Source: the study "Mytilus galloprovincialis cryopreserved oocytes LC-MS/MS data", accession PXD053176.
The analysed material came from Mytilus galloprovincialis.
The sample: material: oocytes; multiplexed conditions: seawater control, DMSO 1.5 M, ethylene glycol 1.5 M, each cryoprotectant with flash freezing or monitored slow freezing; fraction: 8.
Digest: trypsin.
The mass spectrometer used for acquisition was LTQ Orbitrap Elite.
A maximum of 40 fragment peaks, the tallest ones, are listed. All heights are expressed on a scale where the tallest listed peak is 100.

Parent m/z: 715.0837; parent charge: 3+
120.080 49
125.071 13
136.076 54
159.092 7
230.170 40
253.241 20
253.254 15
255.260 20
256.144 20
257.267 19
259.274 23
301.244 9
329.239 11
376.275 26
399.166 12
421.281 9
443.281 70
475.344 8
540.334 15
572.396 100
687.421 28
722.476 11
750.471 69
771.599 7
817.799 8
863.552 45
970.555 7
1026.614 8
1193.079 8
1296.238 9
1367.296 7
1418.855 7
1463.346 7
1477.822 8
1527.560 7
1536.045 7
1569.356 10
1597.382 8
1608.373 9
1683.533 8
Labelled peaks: y1 +K(+229.16) 376.275; y2 +V 475.344; y3 +P 572.396; y4 +D 687.421; y6 +PW 970.555; b1 +(+229.16)-V 329.239; b2 +N 443.281; b3 +P 540.334; b5 +PL 750.471; b6 +L 863.552; b7 +Y 1026.614; a1 301.244; a5 722.476; int. PWD 399.166; int. PPLL 421.281; Imm-F 120.080; Imm-Y 136.076; Imm-W 159.092; intact tag 230.170
Peptide call: (+229.16)-VNPPLLYFPWDPVK(+229.16), probability 0.99
Modified residues: a TMT 6/10/11-plex tag on the N-terminus and a TMT 6/10/11-plex tag on K14 | Elemental formula: C101[13C]8H161N19[15N]2O23 | Error: +0.4 ppm | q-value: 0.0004 | From protein: Nuclear pore complex protein Nup210 (MGAL_10B008439, A0A8B6F7I0) | Taxon: Mytilus galloprovincialis | Order not shown by the fragments: P4-L5, P9-W10